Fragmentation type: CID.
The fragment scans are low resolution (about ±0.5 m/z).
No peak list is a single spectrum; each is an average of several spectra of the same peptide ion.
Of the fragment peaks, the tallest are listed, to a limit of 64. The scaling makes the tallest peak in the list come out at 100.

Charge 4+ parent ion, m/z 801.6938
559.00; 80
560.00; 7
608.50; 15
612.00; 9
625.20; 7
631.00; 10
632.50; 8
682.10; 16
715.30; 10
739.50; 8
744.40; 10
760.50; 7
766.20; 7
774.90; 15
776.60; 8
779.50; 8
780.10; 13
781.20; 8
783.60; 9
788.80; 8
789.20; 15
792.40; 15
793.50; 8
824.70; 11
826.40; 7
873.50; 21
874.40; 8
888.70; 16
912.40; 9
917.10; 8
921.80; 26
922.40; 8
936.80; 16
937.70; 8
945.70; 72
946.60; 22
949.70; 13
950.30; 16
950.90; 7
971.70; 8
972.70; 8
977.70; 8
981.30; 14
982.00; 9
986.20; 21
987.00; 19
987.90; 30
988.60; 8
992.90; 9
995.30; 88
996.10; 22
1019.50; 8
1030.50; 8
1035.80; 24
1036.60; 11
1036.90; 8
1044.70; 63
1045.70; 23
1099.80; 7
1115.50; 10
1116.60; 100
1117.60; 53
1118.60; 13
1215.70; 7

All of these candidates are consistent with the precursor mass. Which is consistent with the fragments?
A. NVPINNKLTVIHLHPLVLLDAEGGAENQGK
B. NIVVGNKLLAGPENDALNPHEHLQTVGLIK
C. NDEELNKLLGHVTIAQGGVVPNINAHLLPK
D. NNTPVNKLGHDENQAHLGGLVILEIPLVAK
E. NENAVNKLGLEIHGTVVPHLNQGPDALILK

C fits best.

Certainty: 0.99
Matched peaks: y7 at 792.40 | y9 at 1019.50 | y10 at 1116.60 | y10^2+ at 559.00 | y11 at 1215.70 | y18^2+ at 921.80 | b6 at 715.30 | b11^2+ at 632.50 | b12^2+ at 682.10 | b14^2+ at 789.20 | b16^2+ at 888.70 | b17^2+ at 917.10 | b18^2+ at 945.70 | b19^2+ at 995.30 | b20^2+ at 1044.70 | b28^3+ at 987.90 | b7-NH3 at 826.40 | y7 isotope at 793.50 | y10 isotope at 1117.60